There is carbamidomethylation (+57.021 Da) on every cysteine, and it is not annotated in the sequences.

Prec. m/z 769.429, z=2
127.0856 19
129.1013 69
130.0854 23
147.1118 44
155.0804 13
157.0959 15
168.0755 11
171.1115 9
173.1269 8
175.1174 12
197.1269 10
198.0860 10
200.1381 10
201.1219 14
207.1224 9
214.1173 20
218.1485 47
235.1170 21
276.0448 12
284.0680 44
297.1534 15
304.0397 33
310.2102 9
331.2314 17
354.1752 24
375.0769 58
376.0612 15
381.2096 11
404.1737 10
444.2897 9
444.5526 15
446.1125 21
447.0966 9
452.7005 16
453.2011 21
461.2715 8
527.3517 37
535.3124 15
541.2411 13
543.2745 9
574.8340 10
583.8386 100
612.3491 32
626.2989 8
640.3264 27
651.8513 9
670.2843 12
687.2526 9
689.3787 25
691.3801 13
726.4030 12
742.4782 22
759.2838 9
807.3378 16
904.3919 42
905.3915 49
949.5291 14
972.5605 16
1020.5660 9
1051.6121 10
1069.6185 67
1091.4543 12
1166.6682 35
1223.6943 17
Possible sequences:
1) (+43.01)-IGTGPPTESKPVIAK [0.99]
Formula: C68H116N18O22
Matched intensity: 57%
Peak labels:
127.0856 19 GP-CO internal
129.1013 69 a1+
130.0854 23 y1-NH3+
147.1118 44 y1+
155.0804 13 GP internal
157.0959 15 b1+
168.0755 11 ?
171.1115 9 ?
173.1269 8 ?
175.1174 12 ?
197.1269 10 PV internal
198.0860 10 ?
200.1381 10 y2-H2O+
201.1219 14 y2-NH3+
207.1224 9 ?
214.1173 20 b2+
218.1485 47 y2+
235.1170 21 ?
276.0448 12 ?
284.0680 44 ?
297.1534 15 b3-H2O+
304.0397 33 ?
310.2102 9 PVI internal
331.2314 17 y3+
354.1752 24 b4-H2O+
375.0769 58 ?
376.0612 15 ?
381.2096 11 ?
404.1737 10 ?
444.2897 9 ?
444.5526 15 ?
446.1125 21 ?
447.0966 9 ?
452.7005 16 ?
453.2011 21 ?
461.2715 8 ?
527.3517 37 y5+
535.3124 15 y10++
541.2411 13 ?
543.2745 9 PTESK internal
574.8340 10 y11-H2O++
583.8386 100 y11++
612.3491 32 y12++
626.2989 8 ?
640.3264 27 PPTESK internal
651.8513 9 b13-H2O++
670.2843 12 ?
687.2526 9 ?
689.3787 25 ?
691.3801 13 y14++
726.4030 12 ?
742.4782 22 y7+
759.2838 9 ?
807.3378 16 ?
904.3919 42 ?
905.3915 49 ?
949.5291 14 ?
972.5605 16 y9+
1020.5660 9 ?
1051.6121 10 y10-H2O+
1069.6185 67 y10+
1091.4543 12 ?
1166.6682 35 y11+
1223.6943 17 y12+

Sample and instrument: Organism: Homo sapiens. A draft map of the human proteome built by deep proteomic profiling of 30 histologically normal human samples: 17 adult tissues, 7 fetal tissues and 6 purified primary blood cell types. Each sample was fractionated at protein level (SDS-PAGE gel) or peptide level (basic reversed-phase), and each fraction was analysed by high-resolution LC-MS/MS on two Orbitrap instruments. Recorded for this sample: clinical group: histologically normal; time: adult; material: heart; extract: basic reversed-phase peptide fractionation; method: basic reversed-phase fractionation, LTQ Orbitrap Elite; fraction: 13. The protease here was trypsin. For these spectra the fragmentation method was HCD.